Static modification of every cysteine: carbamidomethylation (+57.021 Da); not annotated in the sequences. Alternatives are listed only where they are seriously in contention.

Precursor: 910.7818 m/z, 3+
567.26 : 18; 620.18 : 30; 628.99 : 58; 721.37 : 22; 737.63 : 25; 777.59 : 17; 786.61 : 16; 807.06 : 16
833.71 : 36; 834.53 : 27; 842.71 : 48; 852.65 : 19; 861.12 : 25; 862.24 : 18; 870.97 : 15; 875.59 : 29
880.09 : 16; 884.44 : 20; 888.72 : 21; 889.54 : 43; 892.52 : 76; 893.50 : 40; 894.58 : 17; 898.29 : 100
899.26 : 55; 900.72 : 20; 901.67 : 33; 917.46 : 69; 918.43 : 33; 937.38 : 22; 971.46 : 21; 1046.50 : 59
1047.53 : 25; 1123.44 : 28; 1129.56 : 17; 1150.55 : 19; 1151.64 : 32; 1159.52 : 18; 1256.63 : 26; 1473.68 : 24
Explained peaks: 721.37 y7 | 917.46 y9 | 1046.50 y10 | 1159.52 y11 | 1256.63 y12 | 628.99 y12^2+ | 1129.56 b10 | 1473.68 b13 | 737.63 b13^2+ | 842.71 b15^2+ | 918.43 y9 13C | 1047.53 y10 13C
Leading candidate: SILQTKDTLEDDNPLEPVTEESAGK at M+1 (medium, 80%) / SILQTKDTLEDDN[Deamidated]PLEPVTEESAGK (very low, 5%)

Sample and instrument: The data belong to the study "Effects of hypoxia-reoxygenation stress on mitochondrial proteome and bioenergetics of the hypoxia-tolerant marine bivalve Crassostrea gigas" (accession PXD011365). In terms of species, the sample is from Magallana gigas. Sample details: material: gill mitochondria; extract: phosphoprotein-enriched mitochondrial proteins. The proteins had been digested by trypsin. Fragments were measured at unit resolution, so match them within 0.5 m/z.